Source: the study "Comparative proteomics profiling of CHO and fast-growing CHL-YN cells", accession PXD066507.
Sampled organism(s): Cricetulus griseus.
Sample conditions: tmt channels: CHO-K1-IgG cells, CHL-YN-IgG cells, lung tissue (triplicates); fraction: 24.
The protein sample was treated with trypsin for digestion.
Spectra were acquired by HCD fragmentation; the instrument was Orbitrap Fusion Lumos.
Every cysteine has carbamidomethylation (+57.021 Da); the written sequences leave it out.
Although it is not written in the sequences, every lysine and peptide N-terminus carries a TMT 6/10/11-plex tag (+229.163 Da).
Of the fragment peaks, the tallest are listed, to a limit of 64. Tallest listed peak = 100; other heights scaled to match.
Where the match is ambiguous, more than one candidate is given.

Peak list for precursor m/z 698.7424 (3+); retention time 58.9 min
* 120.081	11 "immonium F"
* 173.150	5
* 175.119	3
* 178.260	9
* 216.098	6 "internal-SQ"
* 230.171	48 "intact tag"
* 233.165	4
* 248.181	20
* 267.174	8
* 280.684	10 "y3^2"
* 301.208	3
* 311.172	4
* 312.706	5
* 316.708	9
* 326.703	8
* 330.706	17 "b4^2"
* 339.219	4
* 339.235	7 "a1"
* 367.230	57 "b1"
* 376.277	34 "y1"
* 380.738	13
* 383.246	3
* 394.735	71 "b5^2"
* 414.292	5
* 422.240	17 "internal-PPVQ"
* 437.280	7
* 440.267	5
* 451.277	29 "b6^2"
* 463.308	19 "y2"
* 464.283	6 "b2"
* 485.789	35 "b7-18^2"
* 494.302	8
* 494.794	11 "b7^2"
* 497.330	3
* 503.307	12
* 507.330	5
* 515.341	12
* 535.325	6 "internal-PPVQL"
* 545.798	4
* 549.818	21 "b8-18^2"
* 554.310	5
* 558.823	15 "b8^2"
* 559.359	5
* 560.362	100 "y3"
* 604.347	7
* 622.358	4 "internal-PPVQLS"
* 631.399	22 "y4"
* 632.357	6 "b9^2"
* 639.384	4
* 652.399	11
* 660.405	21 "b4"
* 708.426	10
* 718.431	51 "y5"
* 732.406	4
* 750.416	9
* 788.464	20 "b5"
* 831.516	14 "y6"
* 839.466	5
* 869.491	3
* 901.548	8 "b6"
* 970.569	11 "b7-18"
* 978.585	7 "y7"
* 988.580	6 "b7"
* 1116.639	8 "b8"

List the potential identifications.
HPPVQLSQFISAPSK
Confidence: secure
Probable co-eluting peptide: AITHLNNNFMFGQK (3+, m/z 698.38): b2 = 414.29, b3 = 515.34, b4 = 652.40, y4 = 708.43, y5 = 839.47